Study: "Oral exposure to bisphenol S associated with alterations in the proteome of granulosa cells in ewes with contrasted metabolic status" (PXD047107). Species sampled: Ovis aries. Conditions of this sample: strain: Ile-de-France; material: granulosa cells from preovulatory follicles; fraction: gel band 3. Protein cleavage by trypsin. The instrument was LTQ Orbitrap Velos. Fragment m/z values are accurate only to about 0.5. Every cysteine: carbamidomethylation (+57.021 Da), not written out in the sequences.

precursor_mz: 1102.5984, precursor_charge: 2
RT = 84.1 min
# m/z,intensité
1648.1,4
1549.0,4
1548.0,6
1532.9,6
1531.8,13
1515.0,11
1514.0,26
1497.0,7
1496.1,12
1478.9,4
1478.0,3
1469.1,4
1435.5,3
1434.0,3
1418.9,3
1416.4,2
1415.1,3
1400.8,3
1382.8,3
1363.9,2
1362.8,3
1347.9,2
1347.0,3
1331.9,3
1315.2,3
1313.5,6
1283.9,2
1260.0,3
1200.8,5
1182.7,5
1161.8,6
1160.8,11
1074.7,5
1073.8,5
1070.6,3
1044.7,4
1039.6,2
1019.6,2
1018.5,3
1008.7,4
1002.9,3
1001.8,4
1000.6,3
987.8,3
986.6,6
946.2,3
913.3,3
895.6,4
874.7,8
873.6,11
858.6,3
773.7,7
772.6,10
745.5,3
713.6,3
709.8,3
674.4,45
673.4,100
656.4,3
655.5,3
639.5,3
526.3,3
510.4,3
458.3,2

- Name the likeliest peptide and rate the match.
  ISLPFVNSSVSSLTVPSSNIR (very high, 99%)

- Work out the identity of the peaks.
  673.4,y6
674.4,y6 isotope
1514.0,b15-H2O
1531.8,b15
1160.8,y11
873.6,y8
772.6,y7
986.6,y9
1548.0,y15
1532.9,b15 isotope
1161.8,y11 isotope
1073.8,y10
1200.8,b12-H2O
1549.0,y15 isotope
1044.7,b10
987.8,y9 isotope
1434.0,y14
1331.9,b13
655.5,y6-H2O
946.2,y18^2+
1347.0,y13
1260.0,y12
858.6,b8
639.5,b6-H2O
1347.9,y13 isotope

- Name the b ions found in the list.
  b8, b10, b13 and b15.